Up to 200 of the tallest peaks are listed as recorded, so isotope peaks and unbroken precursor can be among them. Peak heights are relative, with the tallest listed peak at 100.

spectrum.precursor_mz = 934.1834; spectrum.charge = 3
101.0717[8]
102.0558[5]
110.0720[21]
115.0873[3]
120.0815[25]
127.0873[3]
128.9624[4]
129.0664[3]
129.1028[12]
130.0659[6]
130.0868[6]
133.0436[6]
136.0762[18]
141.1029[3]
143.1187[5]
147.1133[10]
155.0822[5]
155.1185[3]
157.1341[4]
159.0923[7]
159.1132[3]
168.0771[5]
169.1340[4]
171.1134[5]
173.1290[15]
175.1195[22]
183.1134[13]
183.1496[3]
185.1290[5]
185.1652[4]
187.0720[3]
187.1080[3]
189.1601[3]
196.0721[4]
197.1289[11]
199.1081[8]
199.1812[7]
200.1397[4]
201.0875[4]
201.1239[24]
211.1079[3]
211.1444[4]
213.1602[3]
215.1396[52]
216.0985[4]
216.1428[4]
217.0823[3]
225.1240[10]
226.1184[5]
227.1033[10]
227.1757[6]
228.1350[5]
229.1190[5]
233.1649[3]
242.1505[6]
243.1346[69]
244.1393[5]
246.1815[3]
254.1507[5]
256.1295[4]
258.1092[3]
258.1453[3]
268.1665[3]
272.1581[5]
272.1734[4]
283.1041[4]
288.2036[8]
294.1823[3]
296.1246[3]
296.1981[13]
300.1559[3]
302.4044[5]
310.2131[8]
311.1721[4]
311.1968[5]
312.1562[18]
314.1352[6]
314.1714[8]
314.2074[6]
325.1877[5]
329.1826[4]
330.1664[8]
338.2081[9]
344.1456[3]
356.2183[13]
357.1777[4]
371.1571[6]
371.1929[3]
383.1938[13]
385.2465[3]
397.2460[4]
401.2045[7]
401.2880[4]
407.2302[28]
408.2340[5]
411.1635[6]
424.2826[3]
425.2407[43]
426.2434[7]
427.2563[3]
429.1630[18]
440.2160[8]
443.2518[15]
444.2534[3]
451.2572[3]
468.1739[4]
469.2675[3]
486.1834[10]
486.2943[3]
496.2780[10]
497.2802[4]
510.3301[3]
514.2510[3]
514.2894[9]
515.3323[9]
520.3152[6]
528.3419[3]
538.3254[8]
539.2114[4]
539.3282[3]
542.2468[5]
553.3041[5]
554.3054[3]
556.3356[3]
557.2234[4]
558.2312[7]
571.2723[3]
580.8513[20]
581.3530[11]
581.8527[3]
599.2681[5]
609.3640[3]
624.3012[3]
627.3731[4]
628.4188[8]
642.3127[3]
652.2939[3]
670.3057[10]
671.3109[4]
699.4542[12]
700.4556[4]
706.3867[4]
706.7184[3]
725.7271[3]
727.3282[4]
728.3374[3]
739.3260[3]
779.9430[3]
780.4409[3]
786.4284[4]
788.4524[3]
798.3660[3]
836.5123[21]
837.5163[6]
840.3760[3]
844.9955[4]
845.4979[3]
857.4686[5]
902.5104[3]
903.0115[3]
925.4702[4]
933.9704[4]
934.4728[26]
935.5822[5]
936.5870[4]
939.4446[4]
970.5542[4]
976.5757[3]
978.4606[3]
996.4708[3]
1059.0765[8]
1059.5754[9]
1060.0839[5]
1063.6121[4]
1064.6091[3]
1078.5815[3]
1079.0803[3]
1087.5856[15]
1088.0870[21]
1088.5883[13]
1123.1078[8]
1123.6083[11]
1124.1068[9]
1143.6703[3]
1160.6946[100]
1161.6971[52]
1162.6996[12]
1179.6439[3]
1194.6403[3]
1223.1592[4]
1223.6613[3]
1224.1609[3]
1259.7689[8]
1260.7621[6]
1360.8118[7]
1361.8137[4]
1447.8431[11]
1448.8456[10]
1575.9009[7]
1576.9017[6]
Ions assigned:
m/z 175.1195: y1 +R
m/z 288.2036: y2 +L
m/z 401.2880: y3 +I
m/z 515.3323: y4 +N
m/z 628.4188: y5 +L
m/z 699.4542: y6 +A
m/z 836.5123: y7 +H
m/z 1160.6946: y10 +PQV
m/z 580.8513: y10²⁺
m/z 1259.7689: y11 +V
m/z 1360.8118: y12 +T
m/z 1447.8431: y13 +S
m/z 1575.9009: y14 +Q
m/z 788.4524: y14²⁺
m/z 844.9955: y15²⁺ +I
m/z 902.5104: y16²⁺ +D
m/z 1059.0765: y19²⁺ +PTD
m/z 1087.5856: y20²⁺ +G
m/z 1123.1078: y21²⁺ +A
m/z 1179.6439: y22²⁺ +L
m/z 1223.1592: y23²⁺ +S
m/z 243.1346: b2 +EL
m/z 356.2183: b3 +I
m/z 443.2518: b4 +S
m/z 556.3356: b5 +L
m/z 627.3731: b6 +A
m/z 1143.6703: y10-NH3
m/z 779.9430: y14-NH3²⁺
m/z 1078.5815: y20-H2O²⁺
m/z 225.1240: b2-H2O
m/z 338.2081: b3-H2O
m/z 425.2407: b4-H2O
m/z 538.3254: b5-H2O
m/z 609.3640: b6-H2O
m/z 102.0558: a1
m/z 215.1396: a2
m/z 528.3419: a5
m/z 127.0873: internal-GP-CO
m/z 129.0664: internal-AG
m/z 155.0822: internal-GP
m/z 157.1341: internal-LA-CO
m/z 169.1340: internal-VP-CO
m/z 171.1134: internal-PT-CO
m/z 173.1290: internal-IS-CO
m/z 183.1134: internal-IS-H2O
m/z 185.1290: internal-LA
m/z 197.1289: internal-VP
m/z 199.1081: internal-PT
m/z 199.1812: internal-LI-CO
m/z 200.1397: internal-QV-CO
m/z 201.1239: internal-IS
m/z 216.0985: internal-QS
m/z 217.0823: internal-TD
m/z 226.1184: internal-PQ
m/z 227.1757: internal-LI
m/z 228.1350: internal-QV
m/z 229.1190: internal-DI
m/z 242.1505: internal-IQ
m/z 256.1295: internal-GPT
m/z 296.1246: internal-PTD-H2O
m/z 296.1981: internal-LIS-H2O
m/z 311.1721: internal-IQS-H2O
m/z 314.1352: internal-PTD
m/z 314.2074: internal-LIS
m/z 325.1877: internal-VPQ
m/z 329.1826: internal-IQS
m/z 344.1456: internal-DDI
m/z 357.1777: internal-DIQ
m/z 371.1571: internal-GPTD
m/z 385.2465: internal-ISLA
m/z 429.1630: internal-PTDD
m/z 542.2468: internal-PTDDI
m/z 670.3057: internal-PTDDIQ
m/z 101.0717: imm Q
m/z 110.0720: imm H
m/z 216.1428: a2+i
m/z 244.1393: b2+i
m/z 426.2434: b4-H2O+i
m/z 444.2534: b4+i
m/z 539.3282: b5-H2O+i
m/z 581.3530: y10²⁺+i
m/z 581.8527: y10²⁺+2i
m/z 671.3109: internal-PTDDIQ+i
m/z 700.4556: y6+i
m/z 780.4409: y14-NH3²⁺+i
m/z 837.5163: y7+i
m/z 845.4979: y15²⁺+i
m/z 903.0115: y16²⁺+i
m/z 1059.5754: y19²⁺+i
m/z 1060.0839: y19²⁺+2i
m/z 1079.0803: y20-H2O²⁺+i
m/z 1088.0870: y20²⁺+i
m/z 1088.5883: y20²⁺+2i
m/z 1123.6083: y21²⁺+i
m/z 1124.1068: y21²⁺+2i
m/z 1161.6971: y10+i
m/z 1162.6996: y10+2i
m/z 1223.6613: y23²⁺+i
m/z 1224.1609: y23²⁺+2i
m/z 1260.7621: y11+i
m/z 1361.8137: y12+i
m/z 1448.8456: y13+i
m/z 1576.9017: y14+i
Proposed peptide: ELISLAGPTDDIQSTVPQVHALNILR
Estimated confidence: very high, 99%
Share of listed intensity explained: 66%
Backbone bonds with an ion: 20 of 25
Source protein: tRNA (32-2'-O)-methyltransferase regulator THADA (THADA, Q6YHU6)
Position in protein: 1190-1215
Species: Homo sapiens
Measured neutral mass: 2799.528 Da
Residues the ladder does not order: E1-L2, P8-D10, P17-V19

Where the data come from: Derived from Homo sapiens. Sample conditions: strain: U2OS; material: cells; treatment: MG132 (proteasome inhibitor); dose: 10 µM; time: 4 h; medium: DMEM with 10% fetal bovine serum; extract: diGly (K-ε-GG) antibody enrichment; fraction: pool P1. The digest was prepared with trypsin. Fragmentation was carried out by HCD, with Q Exactive as the instrument.